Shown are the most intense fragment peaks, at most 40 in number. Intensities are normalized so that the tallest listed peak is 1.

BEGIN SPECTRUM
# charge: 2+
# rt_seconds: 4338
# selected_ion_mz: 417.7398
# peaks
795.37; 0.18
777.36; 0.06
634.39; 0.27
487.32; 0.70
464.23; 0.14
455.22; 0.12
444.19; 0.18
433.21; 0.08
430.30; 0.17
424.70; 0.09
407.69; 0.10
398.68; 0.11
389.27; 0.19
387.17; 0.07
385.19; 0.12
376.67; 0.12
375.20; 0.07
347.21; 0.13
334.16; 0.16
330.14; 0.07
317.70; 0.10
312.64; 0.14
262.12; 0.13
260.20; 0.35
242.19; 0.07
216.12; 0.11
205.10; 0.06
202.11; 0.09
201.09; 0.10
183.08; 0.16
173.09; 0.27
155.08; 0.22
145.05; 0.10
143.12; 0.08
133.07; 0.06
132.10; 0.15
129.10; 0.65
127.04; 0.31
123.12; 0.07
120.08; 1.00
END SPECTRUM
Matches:
1. EAFGGLKL: confident
Chemical formula: C39H63N9O11
Calculated mass: 833.4647 Da
Bond coverage: 5 of 7
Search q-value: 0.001
From protein: Hydroxymethylglutaryl-CoA synthase, mitochondrial (HMGCS2, P54868)
Position in protein: 336-343
Observed mass: 833.465 Da
Residues the ladder does not order: E1-A2, G5-L6
Assignments: 120.08 = F immonium, 132.10 = y1+, 173.09 = a2+, 183.08 = b2-H2O+, 201.09 = b2+, 205.10 = FG internal, 242.19 = y2-H2O+, 260.20 = y2+, 262.12 = FGG internal, 317.70 = y6++, 330.14 = b3-H2O+, 375.20 = FGGL internal, 387.17 = b4-H2O+, 430.30 = y4+, 444.19 = b5-H2O+, 487.32 = y5+, 634.39 = y6+

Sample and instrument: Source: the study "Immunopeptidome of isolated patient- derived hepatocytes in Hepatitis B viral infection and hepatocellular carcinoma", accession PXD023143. Sample from Homo sapiens. Experimental condition: extract: HLA-I bound peptides (immunoprecipitation). These are peptides measured without any protease digest. Spectra were recorded on Orbitrap Fusion Lumos using HCD fragmentation.